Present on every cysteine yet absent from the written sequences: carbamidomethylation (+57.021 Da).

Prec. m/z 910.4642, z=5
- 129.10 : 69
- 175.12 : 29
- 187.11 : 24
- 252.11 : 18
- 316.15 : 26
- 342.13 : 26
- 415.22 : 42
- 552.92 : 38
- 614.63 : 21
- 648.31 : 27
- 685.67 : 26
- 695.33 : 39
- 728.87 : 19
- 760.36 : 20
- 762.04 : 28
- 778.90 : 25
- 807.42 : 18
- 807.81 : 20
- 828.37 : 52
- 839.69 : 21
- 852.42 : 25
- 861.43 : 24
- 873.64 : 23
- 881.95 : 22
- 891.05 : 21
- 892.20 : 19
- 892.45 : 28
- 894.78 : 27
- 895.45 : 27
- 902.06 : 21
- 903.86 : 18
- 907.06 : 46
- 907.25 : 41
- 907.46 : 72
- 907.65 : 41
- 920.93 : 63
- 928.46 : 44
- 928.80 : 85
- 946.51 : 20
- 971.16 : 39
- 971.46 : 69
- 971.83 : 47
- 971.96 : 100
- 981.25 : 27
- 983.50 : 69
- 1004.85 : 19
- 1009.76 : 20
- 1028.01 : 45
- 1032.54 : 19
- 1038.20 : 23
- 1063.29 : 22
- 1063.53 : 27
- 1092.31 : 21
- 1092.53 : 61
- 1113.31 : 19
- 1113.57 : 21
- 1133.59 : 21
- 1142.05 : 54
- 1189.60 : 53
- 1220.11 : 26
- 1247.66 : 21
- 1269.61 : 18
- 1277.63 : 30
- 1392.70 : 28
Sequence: VSLDVNHFAPDELTVKTKDGVVEITGKHEERQDEHGYISR, probable
Elemental formula: C197H311N57O67 | Monoisotopic mass: 4547.2681 Da | Precursor error: +3.6 ppm | Intensity explained: 61% | Backbone bonds with an ion: 17 of 39 | Protein: Heat shock protein beta-1 (HSPB1, P04792) | Location: 97-136 | Organism: Homo sapiens | Neutral mass: 4547.285 Da
Ions assigned:
- y1, 175.12
- y7, 861.43
- y11++, 695.33
- y13++, 828.37
- y15++, 920.93
- y16++, 971.46
- y17++, 1028.01
- y17+++, 685.67
- y18++, 1092.53
- y19++, 1142.05
- y21++, 1220.11
- y22++, 1277.63
- y23+++, 894.78
- y24+++, 928.46
- y25+++, 971.16
- b2, 187.11
- b4, 415.22
- b9, 983.50
- b21++, 1133.59
- b23++, 1247.66
- b8-NH3, 895.45
- b10-NH3, 1063.53
- precursor-NH3^5, 907.06
- internal NH, 252.11
- internal SLD, 316.15
- internal PDE, 342.13
- precursor-NH3^5 iso1, 907.25
- precursor-NH3^5 iso2, 907.46
- precursor-NH3^5 iso3, 907.65
- y24+++ iso1, 928.80
- y16++ iso1, 971.96

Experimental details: Species sampled: Homo sapiens. Experimental condition: clinical group: histologically normal; time: fetal; material: ovary; extract: basic reversed-phase peptide fractionation; method: basic reversed-phase fractionation, LTQ Orbitrap Elite; fraction: 23. The digestion used trypsin. Which fragmentation method? HCD.